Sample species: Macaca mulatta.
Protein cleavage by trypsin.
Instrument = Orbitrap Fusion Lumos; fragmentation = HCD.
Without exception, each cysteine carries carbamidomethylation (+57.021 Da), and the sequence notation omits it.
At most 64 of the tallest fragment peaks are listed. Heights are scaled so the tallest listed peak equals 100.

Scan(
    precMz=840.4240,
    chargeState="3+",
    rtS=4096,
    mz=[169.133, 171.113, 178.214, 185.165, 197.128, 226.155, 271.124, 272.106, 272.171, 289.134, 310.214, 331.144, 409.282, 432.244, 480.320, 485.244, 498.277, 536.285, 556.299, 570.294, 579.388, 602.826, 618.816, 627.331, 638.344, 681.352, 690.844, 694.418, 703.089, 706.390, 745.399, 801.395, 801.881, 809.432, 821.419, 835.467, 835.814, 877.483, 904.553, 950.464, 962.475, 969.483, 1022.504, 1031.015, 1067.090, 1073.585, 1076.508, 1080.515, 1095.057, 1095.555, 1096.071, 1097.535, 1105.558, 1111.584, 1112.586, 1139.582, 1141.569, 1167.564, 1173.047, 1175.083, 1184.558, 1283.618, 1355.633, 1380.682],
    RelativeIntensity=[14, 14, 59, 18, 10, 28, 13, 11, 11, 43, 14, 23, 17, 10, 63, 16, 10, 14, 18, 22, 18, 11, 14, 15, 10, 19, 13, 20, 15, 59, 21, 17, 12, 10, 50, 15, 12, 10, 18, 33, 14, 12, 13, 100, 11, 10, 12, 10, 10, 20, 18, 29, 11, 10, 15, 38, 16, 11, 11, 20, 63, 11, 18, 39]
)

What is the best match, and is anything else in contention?
AVCKPVRCPAPVSFEN[+0.9840]GIYTPR
Match probability: 99%

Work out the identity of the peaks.
169.133  internal-PV-CO
171.113  b2
197.128  internal-PV
226.155  internal-KP
272.171  y2
289.134  internal-CK
331.144  b3
536.285  y4
556.299  b5
570.294  b10 2+
618.816  b11 2+
638.344  b6-NH3
681.352  internal-PVRCPA
690.844  y12 2+
706.390  y6
821.419  y7
950.464  y8
1022.504  y18-NH3 2+
1031.015  y18 2+
1080.515  y9-NH3
1095.057  y19 2+
1095.555  y19 2+ isotope
1097.535  y9
1111.584  a10
1139.582  b10
1175.083  y20 2+
1184.558  y10
1283.618  y11
1380.682  y12

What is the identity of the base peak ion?
The identity of the m/z 1031.015 peak is y18 2+: the last 18 residues (PVRCPAPVSFENGIYTPR), charge 2+.